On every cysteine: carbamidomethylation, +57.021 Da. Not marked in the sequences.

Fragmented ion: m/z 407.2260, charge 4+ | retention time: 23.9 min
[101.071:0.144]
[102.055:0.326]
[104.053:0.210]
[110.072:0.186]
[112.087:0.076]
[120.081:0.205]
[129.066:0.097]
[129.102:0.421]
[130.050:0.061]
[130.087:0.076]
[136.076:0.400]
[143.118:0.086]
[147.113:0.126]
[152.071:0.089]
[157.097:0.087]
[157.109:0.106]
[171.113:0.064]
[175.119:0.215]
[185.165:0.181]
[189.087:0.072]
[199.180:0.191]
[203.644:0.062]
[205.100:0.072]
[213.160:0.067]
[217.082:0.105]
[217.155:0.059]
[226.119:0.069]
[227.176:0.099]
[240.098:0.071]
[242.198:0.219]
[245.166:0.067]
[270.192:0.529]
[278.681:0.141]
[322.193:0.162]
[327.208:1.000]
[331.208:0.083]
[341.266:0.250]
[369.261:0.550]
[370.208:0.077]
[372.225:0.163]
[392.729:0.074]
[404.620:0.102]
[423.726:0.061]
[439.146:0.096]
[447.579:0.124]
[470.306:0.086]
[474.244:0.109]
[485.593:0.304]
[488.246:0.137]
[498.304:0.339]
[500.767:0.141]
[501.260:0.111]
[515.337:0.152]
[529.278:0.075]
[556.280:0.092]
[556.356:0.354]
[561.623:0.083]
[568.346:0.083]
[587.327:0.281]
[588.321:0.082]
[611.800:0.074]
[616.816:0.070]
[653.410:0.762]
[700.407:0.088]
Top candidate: RIVEQDTMPPKGVR
Reliability: almost certain
Modifications: none; Formula: C69H120N22O21S; Theoretical neutral mass: 1624.8719 Da; Matched intensity: 60%; Cleavages seen: 9 of 13; Stretches of unproven order: R1-I2, D6-T7, P10-K11, G12-V13
Fragment annotation: 327.21 = y6++, 653.41 = y6+, 369.26 = b3+, 270.19 = b2+, 129.10 = internal-GV-CO, 556.36 = y5+, 498.30 = b4+, 102.06 = imm E, 341.27 = a3+, 242.20 = a2+, 175.12 = y1+, 104.05 = imm M, 185.17 = internal-IV-CO, 101.07 = imm Q, 278.68 = y5++, 500.77 = y9++, 157.11 = y1-H2O+, 217.08 = internal-DT, 556.28 = y10-NH3++, 157.10 = internal-GV, 470.31 = a4+, 331.21 = y3+, 112.09 = imm R-NH3, 392.73 = y7++, 189.09 = internal-DT-CO, 213.16 = internal-IV

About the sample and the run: Taxonomy: Homo sapiens. HEK293T cells transfected with V5-tagged FIH, PHD3 or empty vector, treated with DMOG or untreated; anti-V5 immunoprecipitation, tryptic digestion, LC-MS/MS on Q Exactive (HCD), MaxQuant label-free quantification. Experimental condition: strain: HEK293T; medium: DMEM with 10% fetal calf serum and 2 mM glutamine; method: Q Exactive, HCD, label-free. The protease used was trypsin. The spectra were recorded with HCD fragmentation.